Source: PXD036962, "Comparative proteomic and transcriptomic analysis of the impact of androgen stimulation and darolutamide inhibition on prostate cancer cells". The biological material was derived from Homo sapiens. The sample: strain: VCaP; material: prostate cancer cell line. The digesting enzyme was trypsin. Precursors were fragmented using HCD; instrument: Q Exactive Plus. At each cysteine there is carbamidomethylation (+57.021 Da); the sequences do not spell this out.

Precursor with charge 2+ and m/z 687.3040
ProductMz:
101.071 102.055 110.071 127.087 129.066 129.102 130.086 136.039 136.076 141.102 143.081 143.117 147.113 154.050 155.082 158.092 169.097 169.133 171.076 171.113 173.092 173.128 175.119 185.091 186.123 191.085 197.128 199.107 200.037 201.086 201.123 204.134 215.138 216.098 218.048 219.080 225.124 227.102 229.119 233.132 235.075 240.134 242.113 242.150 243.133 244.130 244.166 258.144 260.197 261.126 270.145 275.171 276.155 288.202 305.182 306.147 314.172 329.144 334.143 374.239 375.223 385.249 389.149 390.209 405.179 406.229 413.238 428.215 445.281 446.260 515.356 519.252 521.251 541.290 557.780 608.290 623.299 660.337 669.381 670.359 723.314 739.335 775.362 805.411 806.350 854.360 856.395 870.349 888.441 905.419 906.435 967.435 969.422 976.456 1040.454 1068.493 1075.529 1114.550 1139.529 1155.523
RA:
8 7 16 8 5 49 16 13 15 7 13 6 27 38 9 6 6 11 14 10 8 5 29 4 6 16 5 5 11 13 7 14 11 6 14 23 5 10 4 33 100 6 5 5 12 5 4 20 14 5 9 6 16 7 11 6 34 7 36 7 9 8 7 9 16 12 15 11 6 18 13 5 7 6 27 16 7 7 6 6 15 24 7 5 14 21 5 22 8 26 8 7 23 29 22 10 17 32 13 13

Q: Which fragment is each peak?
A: b2 235.075, y1-H2O 129.102, b3 334.143, y10-CH4SO 976.456, y1 147.113, y9-CH4SO 905.419, y9 969.422, y8 870.349, y10 1040.454, y11-CH4SO 1075.529, b4 405.179, y1-NH3 130.086, y6 608.290, y7 723.314, y8-CH4SO 806.350, y2 204.134, b2-CH4SO 171.076, y11 1139.529, y4 406.229, y3 305.182, b3-CH4SO 270.145, y5 521.251, y2-H2O 186.123, a3 306.147

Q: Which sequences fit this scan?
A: SM(ox)VAVM(ox)DSDTTGK, probability 90%

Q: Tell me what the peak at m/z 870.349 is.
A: It is y8 at m/z 870.349: the last 8 residues (MDSDTTGK), charge 1+.